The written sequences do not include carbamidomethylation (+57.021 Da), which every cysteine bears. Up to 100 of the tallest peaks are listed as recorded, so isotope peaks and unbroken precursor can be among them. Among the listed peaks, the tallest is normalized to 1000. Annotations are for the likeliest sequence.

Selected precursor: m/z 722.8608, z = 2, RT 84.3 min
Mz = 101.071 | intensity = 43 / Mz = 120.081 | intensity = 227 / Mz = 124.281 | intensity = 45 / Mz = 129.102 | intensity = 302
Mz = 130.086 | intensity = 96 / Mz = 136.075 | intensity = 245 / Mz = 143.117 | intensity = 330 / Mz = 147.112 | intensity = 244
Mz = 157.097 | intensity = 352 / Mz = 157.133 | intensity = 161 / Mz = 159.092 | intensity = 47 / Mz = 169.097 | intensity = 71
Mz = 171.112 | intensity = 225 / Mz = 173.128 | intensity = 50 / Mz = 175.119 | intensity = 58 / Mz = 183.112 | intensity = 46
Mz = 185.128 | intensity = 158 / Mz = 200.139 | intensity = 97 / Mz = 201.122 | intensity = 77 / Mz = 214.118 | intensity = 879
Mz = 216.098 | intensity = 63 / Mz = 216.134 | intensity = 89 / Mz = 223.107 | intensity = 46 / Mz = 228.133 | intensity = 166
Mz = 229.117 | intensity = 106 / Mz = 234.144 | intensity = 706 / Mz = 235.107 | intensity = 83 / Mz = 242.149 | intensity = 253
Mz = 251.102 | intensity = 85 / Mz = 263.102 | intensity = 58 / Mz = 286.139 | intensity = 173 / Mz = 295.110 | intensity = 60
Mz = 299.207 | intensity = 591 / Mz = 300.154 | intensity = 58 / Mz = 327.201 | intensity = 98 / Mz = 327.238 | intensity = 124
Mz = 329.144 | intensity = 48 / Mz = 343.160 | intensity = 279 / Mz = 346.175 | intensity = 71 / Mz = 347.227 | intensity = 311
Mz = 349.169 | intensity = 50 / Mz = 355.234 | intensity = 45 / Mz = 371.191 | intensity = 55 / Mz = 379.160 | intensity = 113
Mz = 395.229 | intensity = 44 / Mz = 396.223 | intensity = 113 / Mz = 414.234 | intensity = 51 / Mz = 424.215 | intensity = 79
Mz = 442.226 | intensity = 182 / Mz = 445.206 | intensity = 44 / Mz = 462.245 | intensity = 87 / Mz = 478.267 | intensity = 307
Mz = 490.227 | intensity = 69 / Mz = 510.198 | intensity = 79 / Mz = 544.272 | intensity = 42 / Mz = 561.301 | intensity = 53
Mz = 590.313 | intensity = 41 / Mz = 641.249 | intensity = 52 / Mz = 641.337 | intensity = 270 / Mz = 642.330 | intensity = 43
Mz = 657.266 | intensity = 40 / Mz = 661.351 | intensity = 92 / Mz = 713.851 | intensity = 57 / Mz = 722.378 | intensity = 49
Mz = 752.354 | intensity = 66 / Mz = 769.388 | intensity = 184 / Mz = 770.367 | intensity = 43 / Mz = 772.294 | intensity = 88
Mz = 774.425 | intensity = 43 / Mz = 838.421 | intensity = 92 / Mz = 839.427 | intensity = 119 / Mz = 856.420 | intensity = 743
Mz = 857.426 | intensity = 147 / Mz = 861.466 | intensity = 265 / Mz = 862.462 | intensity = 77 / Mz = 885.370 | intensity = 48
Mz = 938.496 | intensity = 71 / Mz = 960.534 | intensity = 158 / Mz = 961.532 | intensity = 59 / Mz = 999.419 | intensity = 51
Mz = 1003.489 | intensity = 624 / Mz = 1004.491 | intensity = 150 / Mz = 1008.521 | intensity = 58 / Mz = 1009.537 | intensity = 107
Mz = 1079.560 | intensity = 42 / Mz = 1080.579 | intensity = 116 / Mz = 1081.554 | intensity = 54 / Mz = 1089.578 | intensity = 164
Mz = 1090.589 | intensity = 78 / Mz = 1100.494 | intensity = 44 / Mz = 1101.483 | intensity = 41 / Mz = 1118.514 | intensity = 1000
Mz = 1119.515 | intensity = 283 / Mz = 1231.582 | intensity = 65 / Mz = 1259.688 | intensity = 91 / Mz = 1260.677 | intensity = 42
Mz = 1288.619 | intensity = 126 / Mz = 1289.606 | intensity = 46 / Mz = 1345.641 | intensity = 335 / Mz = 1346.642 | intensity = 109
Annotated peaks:
ion	m/z
y(1)	147.112
y(2)	234.144
y(3)	347.227
y(4)	478.267
y(5)	641.337
y(6)	769.388
y(7)	856.420
y(8)	1003.489
y(9)	1118.514
y(11)	1288.619
y(12)	1345.641
b(2)	157.097
b(3)	214.118
b(4)	327.201
b(5)	442.226
y(1)-NH3	130.086
y(2)-H2O	216.134
y(9)-H2O	1100.494
y(9)-NH3	1101.483
b(5)-H2O	424.215
a(2)	129.102
a(4)	299.207
a(5)	414.234
parent-H2O(2+)	713.851
internal-GL-CO	143.117
internal-GL	171.112
internal-IS-CO	173.128
internal-IS-H2O	183.112
internal-IS	201.122
internal-SQ	216.098
internal-GGL	228.133
internal-LD	229.117
internal-FS	235.107
internal-DF	263.102
internal-GLD	286.139
internal-YM	295.110
internal-GGLD	343.160
internal-SQY	379.160
internal-SQYM	510.198
Q immonium	101.071
F immonium	120.081
Y immonium	136.075
y(7)+i	857.426
y(8)+i	1004.491
y(9)+i	1119.515
y(12)+i	1346.642
Suggested sequence: VGGLDFSQYMISK (very high)
PTMs: none
Formula: C65H101N15O20S
Error: +0.2 ppm
Matched intensity: 72%
Neutral mass: 1443.707 Da
Residues the ladder does not order: none
Probably co-isolated: LAGLEVSLAQLSDK/2 at m/z 722.41, with b(2) 185.128, b(3) 242.149, y(3) 349.169, b(4) 355.234, y(5) 590.313, y(6) 661.351, y(8) 861.466, y(9) 960.534, y(10) 1089.578

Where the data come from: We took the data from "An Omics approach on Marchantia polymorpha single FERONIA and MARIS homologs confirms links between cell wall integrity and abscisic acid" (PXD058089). Species sampled: Marchantia polymorpha. Recorded for this sample: run type: fraction series; material: thallus with rhizoids; pooled conditions: Tak-1, Tak-2, Mpfer-1, Mpmri-1; extract: strong cation exchange fractionation; fraction: SCX fraction 8. Proteins were proteolysed with trypsin. For these measurements the instrument was Q Exactive Plus and fragmentation was done by HCD.